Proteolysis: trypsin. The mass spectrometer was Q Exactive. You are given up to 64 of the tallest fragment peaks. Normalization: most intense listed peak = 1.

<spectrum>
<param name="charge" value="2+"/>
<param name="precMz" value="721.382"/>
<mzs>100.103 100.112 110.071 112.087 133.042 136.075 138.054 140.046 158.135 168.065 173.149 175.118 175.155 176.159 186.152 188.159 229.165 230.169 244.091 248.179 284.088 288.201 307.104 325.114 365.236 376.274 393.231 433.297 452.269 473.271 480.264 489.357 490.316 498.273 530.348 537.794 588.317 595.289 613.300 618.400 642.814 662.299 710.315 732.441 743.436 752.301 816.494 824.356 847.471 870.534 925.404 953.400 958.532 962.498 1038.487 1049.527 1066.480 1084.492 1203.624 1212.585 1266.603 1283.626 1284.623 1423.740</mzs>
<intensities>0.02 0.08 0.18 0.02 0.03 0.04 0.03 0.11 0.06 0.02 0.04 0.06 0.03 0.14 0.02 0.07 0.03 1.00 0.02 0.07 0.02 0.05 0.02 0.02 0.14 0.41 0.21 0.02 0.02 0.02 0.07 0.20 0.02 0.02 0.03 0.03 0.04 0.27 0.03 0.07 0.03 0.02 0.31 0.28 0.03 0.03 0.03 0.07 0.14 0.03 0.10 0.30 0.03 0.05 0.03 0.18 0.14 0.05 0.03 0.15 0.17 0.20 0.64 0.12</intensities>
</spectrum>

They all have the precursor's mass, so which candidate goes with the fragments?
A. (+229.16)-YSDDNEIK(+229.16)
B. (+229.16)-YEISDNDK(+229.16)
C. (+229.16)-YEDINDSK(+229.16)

A, peptide (+229.16)-YSDDNEIK(+229.16).

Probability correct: 99%
Annotation: tag ion at 230.169 | y1 at 376.274 | b4 at 710.315 | b6 at 953.400 | y4 at 732.441 | b3 at 595.289 | b1 at 393.231 | y2 at 489.357 | y7 at 1049.527 | y5 at 847.471 | b7 at 1066.480 | a1 at 365.236 | a6 at 925.404 | b5 at 824.356 | b2 at 480.264 | y3 at 618.400 | y6 at 962.498 | imm Y at 136.075 | a7 at 1038.487 | int NE at 244.091 | a2 at 452.269